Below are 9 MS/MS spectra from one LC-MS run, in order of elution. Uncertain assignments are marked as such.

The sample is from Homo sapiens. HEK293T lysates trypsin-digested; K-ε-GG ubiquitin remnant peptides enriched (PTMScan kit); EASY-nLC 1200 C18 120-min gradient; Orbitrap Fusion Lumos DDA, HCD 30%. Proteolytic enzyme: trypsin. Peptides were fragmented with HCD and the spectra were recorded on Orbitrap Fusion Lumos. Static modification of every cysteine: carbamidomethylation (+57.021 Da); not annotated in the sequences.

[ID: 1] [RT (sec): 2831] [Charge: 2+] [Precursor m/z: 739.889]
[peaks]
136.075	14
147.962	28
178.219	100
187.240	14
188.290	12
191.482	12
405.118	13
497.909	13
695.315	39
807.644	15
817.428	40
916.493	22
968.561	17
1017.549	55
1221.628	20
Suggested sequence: GSLGFTVTK(+114.04)GNQR (prob. 90%)
Modified residues: a diglycine remnant of ubiquitin on K9
Matched intensity: 33%
Annotated peaks: 817.428 -> y6; 916.493 -> y7; 1017.549 -> y8; 1221.628 -> y10

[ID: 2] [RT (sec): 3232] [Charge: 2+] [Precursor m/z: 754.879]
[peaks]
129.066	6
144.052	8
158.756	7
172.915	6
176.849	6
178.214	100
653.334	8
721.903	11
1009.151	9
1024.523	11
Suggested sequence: GAQEVK(+114.04)ESPFFR (prob. 90%)
Modified residues: a diglycine remnant of ubiquitin on K6
Matched intensity: 15%
Annotated peaks: 653.334 -> y5; 1024.523 -> y7; 129.066 -> b2

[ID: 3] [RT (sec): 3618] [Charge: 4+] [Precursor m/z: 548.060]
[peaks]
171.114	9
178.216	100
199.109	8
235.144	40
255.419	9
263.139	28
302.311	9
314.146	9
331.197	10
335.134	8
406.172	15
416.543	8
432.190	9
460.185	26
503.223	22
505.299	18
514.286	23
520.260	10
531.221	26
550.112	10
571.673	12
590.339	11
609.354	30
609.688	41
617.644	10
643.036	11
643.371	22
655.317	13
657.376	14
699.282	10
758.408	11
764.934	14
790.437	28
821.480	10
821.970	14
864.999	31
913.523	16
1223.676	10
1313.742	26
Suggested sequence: VYTPSISKPLAK(+114.04)GEVSGLTK (prob. 90%)
Modified residues: a diglycine remnant of ubiquitin on K12
Matched intensity: 45%
Annotated peaks: 505.299 -> y5; 790.437 -> y8; 1313.742 -> y12; 657.376 -> y12++; 764.934 -> y14++; 821.480 -> y15++; 864.999 -> y16++; 913.523 -> y17++; 609.354 -> y17+++; 643.036 -> y18+++; 263.139 -> b2; 235.144 -> a2; 609.688 -> y17+++ isotope; 643.371 -> y18+++ isotope

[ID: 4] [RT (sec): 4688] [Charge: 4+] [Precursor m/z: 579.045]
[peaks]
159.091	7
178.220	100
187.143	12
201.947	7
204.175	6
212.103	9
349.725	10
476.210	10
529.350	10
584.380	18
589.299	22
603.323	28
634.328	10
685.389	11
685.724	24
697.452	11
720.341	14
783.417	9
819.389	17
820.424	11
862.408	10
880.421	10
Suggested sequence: KEFSPFGSITSAK(+114.04)VMLEDGR (prob. 85%) or K(+114.04)EFSPFGSITSAKVMLEDGR (prob. 5%)
The doubt is over which residue is modified.
Modified residues: a diglycine remnant of ubiquitin on K13
Matched intensity: 18%
Annotated peaks, assuming the first: 476.210 -> y4; 720.341 -> y6; 589.299 -> b5; 880.421 -> b8; 862.408 -> b8-H2O

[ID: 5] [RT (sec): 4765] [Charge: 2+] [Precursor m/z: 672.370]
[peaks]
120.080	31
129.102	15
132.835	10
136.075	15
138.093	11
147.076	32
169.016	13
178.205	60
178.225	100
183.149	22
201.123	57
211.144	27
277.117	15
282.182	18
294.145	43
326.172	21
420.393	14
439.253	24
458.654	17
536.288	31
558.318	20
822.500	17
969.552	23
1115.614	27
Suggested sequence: DLPLAQGIK(+114.04)FQ (prob. 99%)
Modified residues: a diglycine remnant of ubiquitin on K9
Matched intensity: 56%
Annotated peaks: 147.076 -> y1; 294.145 -> y2; 536.288 -> y3; 1115.614 -> y9; 558.318 -> y9++; 326.172 -> b3; 439.253 -> b4; 277.117 -> y2-NH3; 201.123 -> a2; 183.149 -> internal LP-CO; 211.144 -> internal LP; 282.182 -> internal PLA; 120.080 -> Imm-F

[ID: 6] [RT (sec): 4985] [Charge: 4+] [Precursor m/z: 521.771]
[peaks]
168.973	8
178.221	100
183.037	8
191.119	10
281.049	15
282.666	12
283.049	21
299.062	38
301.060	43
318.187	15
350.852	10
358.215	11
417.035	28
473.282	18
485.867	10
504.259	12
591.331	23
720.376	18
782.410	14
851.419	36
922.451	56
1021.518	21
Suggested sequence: GLGHQVATDALVAMEK(+114.04)AMK (prob. 90%)
Modified residues: a diglycine remnant of ubiquitin on K16
Matched intensity: 29%
Annotated peaks: 591.331 -> y4; 720.376 -> y5; 851.419 -> y6; 922.451 -> y7; 1021.518 -> y8

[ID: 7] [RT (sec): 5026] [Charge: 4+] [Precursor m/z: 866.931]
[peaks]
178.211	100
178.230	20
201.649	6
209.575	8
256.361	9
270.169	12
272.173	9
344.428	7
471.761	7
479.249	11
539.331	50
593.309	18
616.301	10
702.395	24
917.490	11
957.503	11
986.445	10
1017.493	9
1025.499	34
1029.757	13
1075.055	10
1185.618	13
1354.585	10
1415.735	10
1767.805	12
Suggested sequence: SLK(+114.04)SGDAAIVEMVPGKPMCVESFSQYPPLGR (prob. 60%)
Annotated peaks: 539.331 -> y5; 270.169 -> y5++; 702.395 -> y6; 917.490 -> y8; 1767.805 -> y15; 1025.499 -> y18++; 957.503 -> b9; 479.249 -> b9++; 1185.618 -> b11; 593.309 -> b11++; 1415.735 -> b13

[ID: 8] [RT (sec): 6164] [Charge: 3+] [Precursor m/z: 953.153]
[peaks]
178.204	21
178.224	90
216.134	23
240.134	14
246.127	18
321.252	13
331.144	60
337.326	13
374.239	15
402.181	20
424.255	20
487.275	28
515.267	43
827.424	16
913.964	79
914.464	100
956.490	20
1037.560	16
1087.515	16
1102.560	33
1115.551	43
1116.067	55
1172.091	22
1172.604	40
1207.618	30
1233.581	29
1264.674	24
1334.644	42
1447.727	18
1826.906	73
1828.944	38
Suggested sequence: GICIALGMSKPPANITMFQFFSGIEK (prob. 90%)
Modified residues: only the fixed ones
Matched intensity: 57%
Annotated peaks: 827.424 -> y7; 1102.560 -> y9; 1233.581 -> y10; 1334.644 -> y11; 1447.727 -> y12; 1826.906 -> y16; 913.964 -> y16++; 1115.551 -> y20++; 1172.091 -> y21++; 1207.618 -> y22++; 331.144 -> b3; 515.267 -> b5; 216.134 -> internal SK; 914.464 -> y16++ isotope

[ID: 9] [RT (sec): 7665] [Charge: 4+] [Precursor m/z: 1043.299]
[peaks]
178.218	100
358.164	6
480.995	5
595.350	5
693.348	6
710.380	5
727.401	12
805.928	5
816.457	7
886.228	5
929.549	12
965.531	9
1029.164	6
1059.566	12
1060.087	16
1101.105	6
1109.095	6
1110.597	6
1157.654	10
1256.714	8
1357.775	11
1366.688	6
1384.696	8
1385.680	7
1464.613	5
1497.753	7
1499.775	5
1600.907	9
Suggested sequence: LVEGTINPGETCLIIEDVVTSGSSVLETVEVLQK(+114.04)EGLK (prob. 90%)
Modified residues: a diglycine remnant of ubiquitin on K34
Matched intensity: 41%
Annotated peaks: 816.457 -> y6; 929.549 -> y7; 1157.654 -> y9; 1256.714 -> y10; 1357.775 -> y11; 965.531 -> y17++; 1059.566 -> y19++; 1109.095 -> y20++; 727.401 -> b7; 1384.696 -> b13; 1497.753 -> b14; 595.350 -> b6-H2O; 710.380 -> b7-NH3; 1366.688 -> b13-H2O; 358.164 -> internal IED